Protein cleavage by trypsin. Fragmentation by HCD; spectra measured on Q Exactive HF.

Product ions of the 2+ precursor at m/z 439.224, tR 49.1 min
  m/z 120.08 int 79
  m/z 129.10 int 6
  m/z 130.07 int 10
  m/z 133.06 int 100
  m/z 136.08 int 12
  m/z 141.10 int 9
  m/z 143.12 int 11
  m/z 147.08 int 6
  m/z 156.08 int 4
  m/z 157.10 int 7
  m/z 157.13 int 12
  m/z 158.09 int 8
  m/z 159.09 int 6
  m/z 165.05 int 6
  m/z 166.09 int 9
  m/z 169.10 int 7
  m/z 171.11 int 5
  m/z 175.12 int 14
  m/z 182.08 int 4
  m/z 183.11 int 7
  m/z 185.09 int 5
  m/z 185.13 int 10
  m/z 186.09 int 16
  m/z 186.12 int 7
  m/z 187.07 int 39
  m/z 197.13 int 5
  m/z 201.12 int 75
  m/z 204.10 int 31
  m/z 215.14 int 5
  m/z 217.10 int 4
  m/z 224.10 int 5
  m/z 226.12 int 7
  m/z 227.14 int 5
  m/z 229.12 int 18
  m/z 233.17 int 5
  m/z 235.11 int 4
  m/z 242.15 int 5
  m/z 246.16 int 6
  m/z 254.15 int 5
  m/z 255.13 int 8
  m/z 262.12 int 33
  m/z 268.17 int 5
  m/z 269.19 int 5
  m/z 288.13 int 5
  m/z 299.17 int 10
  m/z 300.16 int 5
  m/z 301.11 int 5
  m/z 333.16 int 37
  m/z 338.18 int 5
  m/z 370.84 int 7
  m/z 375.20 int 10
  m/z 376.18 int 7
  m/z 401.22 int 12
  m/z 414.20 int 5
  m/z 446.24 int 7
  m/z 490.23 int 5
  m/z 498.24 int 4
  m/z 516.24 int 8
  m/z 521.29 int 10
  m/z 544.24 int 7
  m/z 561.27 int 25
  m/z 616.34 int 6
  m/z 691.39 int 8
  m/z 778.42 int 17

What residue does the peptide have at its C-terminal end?
That is asparagine (N).

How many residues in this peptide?
8 amino acid residues.

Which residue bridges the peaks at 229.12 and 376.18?
Taking the difference yields 147.06, in agreement with phenylalanine (F), residue mass 147.07.

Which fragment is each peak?
y1+ +N (133.06), y2+ +A (204.10), b2+ +DL (229.12), b3+ +F (376.18), b4+ +N (490.23), b5+ +A (561.27), y2-H2O+ (186.09), y2-NH3+ (187.07), y3-H2O+ (299.17), y3-NH3+ (300.16), b5-NH3+ (544.24), a2+ (201.12), int(AI-CO) (157.13), int(AI) (185.13), int(FN) (262.12), int(FNA) (333.16), int(LFN) (375.20), int(LFNA) (446.24), F immonium (120.08)

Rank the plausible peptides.
1) DLFNAIAN (prob. 99%)

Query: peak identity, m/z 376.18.
Assignment for m/z 376.18: b3+, i.e. the first 3 residues (DLF), charge 1+.